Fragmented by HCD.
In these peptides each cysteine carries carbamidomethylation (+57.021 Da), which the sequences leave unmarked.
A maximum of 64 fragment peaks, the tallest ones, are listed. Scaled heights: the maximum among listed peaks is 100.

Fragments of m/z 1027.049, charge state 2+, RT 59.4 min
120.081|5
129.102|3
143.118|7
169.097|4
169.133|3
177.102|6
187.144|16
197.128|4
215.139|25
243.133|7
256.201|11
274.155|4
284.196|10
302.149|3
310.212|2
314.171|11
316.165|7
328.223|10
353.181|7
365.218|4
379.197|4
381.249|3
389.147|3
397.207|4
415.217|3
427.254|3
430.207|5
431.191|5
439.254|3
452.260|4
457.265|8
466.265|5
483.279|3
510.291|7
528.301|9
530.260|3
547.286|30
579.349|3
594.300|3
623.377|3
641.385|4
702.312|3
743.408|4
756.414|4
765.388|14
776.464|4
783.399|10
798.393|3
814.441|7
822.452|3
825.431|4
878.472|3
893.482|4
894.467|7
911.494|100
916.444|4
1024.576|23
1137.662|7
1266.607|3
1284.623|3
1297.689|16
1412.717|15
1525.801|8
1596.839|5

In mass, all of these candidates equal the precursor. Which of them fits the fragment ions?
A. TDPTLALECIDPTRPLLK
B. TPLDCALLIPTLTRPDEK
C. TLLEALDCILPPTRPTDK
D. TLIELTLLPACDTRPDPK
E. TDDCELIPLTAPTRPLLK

TLLEALDCILPPTRPTDK, choice C. Ion matches (b and y): 0 for A, 0 for B, 15 for C, 4 for D and 0 for E.

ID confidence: 99%
Peaks accounted for: 129.102 -> y1-H2O+, 187.144 -> a2+, 197.128 -> b2-H2O+, 215.139 -> b2+, 243.133 -> int LE, 310.212 -> b3-H2O+, 314.171 -> int LEA, 328.223 -> b3+, 389.147 -> int LDC, 427.254 -> int LLEA, 439.254 -> b4-H2O+, 452.260 -> int PPTR, 457.265 -> b4+, 510.291 -> b5-H2O+, 528.301 -> b5+, 623.377 -> b6-H2O+, 641.385 -> b6+, 756.414 -> b7+, 814.441 -> y7+, 893.482 -> y8-H2O+, 894.467 -> y8-NH3+, 911.494 -> y8+, 916.444 -> b8+, 1024.576 -> y9+, 1137.662 -> y10+, 1297.689 -> y11+, 1412.717 -> y12+, 1525.801 -> y13+, 1596.839 -> y14+